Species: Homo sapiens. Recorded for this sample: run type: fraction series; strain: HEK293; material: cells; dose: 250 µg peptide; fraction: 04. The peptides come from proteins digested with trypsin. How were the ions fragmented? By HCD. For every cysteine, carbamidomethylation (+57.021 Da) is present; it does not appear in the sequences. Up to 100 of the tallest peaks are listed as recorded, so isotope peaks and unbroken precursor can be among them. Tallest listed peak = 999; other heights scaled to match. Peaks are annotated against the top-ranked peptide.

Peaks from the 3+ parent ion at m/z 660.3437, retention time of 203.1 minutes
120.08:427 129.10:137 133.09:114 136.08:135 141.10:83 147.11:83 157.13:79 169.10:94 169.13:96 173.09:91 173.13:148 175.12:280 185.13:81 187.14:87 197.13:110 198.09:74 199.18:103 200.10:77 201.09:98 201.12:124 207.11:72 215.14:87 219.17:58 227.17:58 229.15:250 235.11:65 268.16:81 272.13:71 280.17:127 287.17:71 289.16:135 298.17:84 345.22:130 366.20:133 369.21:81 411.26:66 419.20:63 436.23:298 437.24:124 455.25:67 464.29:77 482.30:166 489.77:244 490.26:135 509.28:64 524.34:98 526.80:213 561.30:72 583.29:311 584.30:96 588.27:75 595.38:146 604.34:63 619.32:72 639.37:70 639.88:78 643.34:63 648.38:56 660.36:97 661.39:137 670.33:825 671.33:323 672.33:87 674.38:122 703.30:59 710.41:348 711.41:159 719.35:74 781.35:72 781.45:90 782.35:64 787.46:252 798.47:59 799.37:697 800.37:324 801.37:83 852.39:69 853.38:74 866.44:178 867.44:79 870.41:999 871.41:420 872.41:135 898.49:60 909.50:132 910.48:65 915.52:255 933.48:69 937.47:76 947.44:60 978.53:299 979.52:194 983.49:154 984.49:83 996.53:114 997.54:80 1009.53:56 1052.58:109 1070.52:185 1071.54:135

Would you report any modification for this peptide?
Yes. To report: deamidation on Q13.

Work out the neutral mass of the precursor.
It comes to 1978.009 Da, via (m/z − 1.00728) × 3.

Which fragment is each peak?
immonium F (120.08); a2 (141.10); internal-LA-CO (157.13); b2 (169.10); internal-PV-CO (169.13); internal-AQ(+0.98)-CO (173.09); internal-VT-CO (173.13); y1 (175.12); internal-LA (185.13); internal-TL-CO (187.14); internal-PV (197.13); internal-LL-CO (199.18); internal-AQ (200.10); internal-AQ(+0.98) (201.09); internal-VT (201.12); internal-SF-CO (207.11); internal-TL (215.14); internal-LL (227.17); internal-SF (235.11); b3 (268.16); y2-NH3 (272.13); internal-PVT-H2O (280.17); y2 (289.16); internal-PVT (298.17); b4 (369.21); internal-PVTL (411.26); y3-NH3 (419.20); y3 (436.23); y3 M+1 (437.24); b5-H2O (464.29); b5 (482.30); internal-PVTLL (524.34); y4 (583.29); y4 M+1 (584.30); b6 (595.38); internal-PVTLLD (639.37); y5 (670.33); y5 M+1 (671.33); y5 M+2 (672.33); b7 (710.41); b7 M+1 (711.41); y6-H2O (781.35); b8 (781.45); y6-H2O M+1 (782.35); y6 (799.37); y6 M+1 (800.37); y6 M+2 (801.37); y7-H2O (852.39); y7-NH3 (853.38); y7 (870.41); y7 M+1 (871.41); y7 M+2 (872.41); b9 (909.50); b10-H2O (978.53); b10-H2O M+1 (979.52); y8 (983.49); y8 M+1 (984.49); b10 (996.53); b10 M+1 (997.54); y9 (1070.52)

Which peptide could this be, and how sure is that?
APVTLLDAQSLAQ(+0.98)SFFNR
Posterior probability: 0.99
Also possible: none

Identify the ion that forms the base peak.
Identity of m/z 870.41: y7 - the last 7 residues (AQSFFNR), charge 1+.

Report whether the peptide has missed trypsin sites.
No, none.

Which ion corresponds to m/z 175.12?
The ion y1 gives the peak at m/z 175.12; it corresponds to the last residue (R), charge 1+.